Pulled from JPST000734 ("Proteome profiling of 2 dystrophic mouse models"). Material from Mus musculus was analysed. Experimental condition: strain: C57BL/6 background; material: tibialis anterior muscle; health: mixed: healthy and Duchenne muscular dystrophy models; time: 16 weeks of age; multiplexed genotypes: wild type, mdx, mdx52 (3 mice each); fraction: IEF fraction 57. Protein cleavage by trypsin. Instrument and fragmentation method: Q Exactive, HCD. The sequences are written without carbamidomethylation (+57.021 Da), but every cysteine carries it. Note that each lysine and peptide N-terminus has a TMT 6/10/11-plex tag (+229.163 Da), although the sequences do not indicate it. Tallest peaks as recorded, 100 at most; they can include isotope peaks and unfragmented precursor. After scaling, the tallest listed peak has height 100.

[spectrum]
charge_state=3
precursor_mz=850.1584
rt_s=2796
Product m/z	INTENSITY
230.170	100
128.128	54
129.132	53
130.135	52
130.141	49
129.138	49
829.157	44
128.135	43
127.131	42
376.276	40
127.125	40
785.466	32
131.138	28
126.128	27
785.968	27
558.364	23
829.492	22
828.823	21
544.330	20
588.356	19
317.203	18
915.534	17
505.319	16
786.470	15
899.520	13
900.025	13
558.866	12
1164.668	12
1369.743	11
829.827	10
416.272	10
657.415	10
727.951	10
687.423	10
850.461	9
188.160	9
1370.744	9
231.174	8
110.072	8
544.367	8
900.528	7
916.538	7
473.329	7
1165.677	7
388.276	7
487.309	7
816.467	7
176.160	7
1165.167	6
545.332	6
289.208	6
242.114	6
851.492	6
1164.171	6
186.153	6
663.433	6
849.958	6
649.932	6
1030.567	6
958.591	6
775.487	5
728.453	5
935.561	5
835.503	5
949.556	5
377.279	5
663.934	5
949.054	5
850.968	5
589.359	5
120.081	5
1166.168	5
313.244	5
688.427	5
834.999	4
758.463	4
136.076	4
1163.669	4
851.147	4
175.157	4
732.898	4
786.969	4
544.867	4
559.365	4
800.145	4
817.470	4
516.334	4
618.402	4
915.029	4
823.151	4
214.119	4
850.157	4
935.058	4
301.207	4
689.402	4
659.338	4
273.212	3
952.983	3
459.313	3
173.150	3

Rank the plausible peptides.
SVQITKPLEDVEVM[Oxidation]EK [firm]

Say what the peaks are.
| m/z | ion |
|---|---|
| 126.13 | tag reporter |
| 127.13 | tag reporter |
| 127.13 | tag reporter |
| 128.13 | tag reporter |
| 128.14 | tag reporter |
| 129.13 | tag reporter |
| 129.14 | tag reporter |
| 130.14 | tag reporter |
| 130.14 | tag reporter |
| 131.14 | tag reporter |
| 230.17 | whole tag |
| 231.17 | whole tag M+1 |
| 289.21 | a1 |
| 317.20 | b1 |
| 376.28 | y1 |
| 377.28 | y1 M+1 |
| 388.28 | a2 |
| 416.27 | b2 |
| 487.31 | y2-H2O |
| 505.32 | y2 |
| 516.33 | a3 |
| 544.33 | b3 |
| 545.33 | b3 M+1 |
| 558.36 | b6^2 |
| 558.87 | b6^2 M+1 |
| 559.37 | b6^2 M+2 |
| 588.36 | y3-CH4SO |
| 589.36 | y3-CH4SO M+1 |
| 657.42 | b4 |
| 663.43 | b8^2 |
| 663.93 | b8^2 M+1 |
| 687.42 | y4-CH4SO |
| 688.43 | y4-CH4SO M+1 |
| 727.95 | b9^2 |
| 728.45 | b9^2 M+1 |
| 758.46 | b5 |
| 785.47 | b10^2 |
| 785.97 | b10^2 M+1 |
| 786.47 | b10^2 M+2 |
| 786.97 | b10^2 M+3 |
| 816.47 | y5-CH4SO |
| 817.47 | y5-CH4SO M+1 |
| 828.82 | precursor-CH4SO^3 |
| 829.16 | precursor-CH4SO^3 M+1 |
| 829.49 | precursor-CH4SO^3 M+2 |
| 829.83 | precursor-CH4SO^3 M+3 |
| 835.00 | b11^2 |
| 835.50 | b11^2 M+1 |
| 850.16 | precursor^3 |
| 899.52 | b12^2 |
| 900.03 | b12^2 M+1 |
| 900.53 | b12^2 M+2 |
| 915.53 | y6-CH4SO |
| 916.54 | y6-CH4SO M+1 |
| 949.05 | b13^2 |
| 949.56 | b13^2 M+1 |
| 1030.57 | y7-CH4SO |
| 1369.74 | y10-CH4SO |
| 1370.74 | y10-CH4SO M+1 |

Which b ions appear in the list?
b1, b2, b3, b4, b5, b6, b8, b9, b10, b11, b12 and b13.

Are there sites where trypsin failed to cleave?
There are none.

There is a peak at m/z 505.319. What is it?
m/z 505.319 = y2; the last 2 residues (EK), charge 1+.

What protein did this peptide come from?
non-specific serine/threonine protein kinase (Obscn, J9JIB2), residues 48 to 63.